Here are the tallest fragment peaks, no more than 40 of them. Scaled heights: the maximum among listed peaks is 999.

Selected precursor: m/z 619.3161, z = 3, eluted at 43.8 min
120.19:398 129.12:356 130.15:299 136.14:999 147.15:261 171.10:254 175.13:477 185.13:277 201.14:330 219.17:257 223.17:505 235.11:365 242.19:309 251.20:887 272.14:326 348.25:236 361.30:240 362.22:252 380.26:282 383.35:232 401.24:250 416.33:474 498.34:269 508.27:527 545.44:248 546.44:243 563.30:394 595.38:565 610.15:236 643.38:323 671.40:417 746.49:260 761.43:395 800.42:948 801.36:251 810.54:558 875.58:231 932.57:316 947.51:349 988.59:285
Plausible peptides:
* HLEAGYEFVNTPHITK (0.99)
Modified residues: none | Chemical formula: C85H126N22O25 | Matched intensity: 53% | Backbone bonds with an ion: 11 of 15 | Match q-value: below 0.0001 | From protein: Threonine--tRNA ligase (thrS, A0QWG2) | Location: 304-319 | Species: Mycolicibacterium smegmatis
Peaks accounted for: 147.15 is y1, 361.30 is y3, 498.34 is y4, 595.38 is y5, 810.54 is y7, 251.20 is b2, 380.26 is b3, 508.27 is b5, 671.40 is b6, 800.42 is b7, 947.51 is b8, 129.12 is y1-H2O, 362.22 is b3-H2O, 223.17 is a2, 120.19 is imm. F, 136.14 is imm. Y, 801.36 is b7+i

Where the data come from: Biological source: Mycolicibacterium smegmatis. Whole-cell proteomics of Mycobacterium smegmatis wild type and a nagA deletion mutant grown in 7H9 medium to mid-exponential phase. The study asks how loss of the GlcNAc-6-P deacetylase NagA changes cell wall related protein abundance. Experimental condition: material: whole cells; medium: Middlebrook 7H9; time: mid-exponential phase (OD600 0.8); genotype: wild type. The enzyme used for digestion was trypsin. The mass spectrometer used for acquisition was Orbitrap Fusion. Fragments were measured at unit resolution, so match them within 0.5 m/z.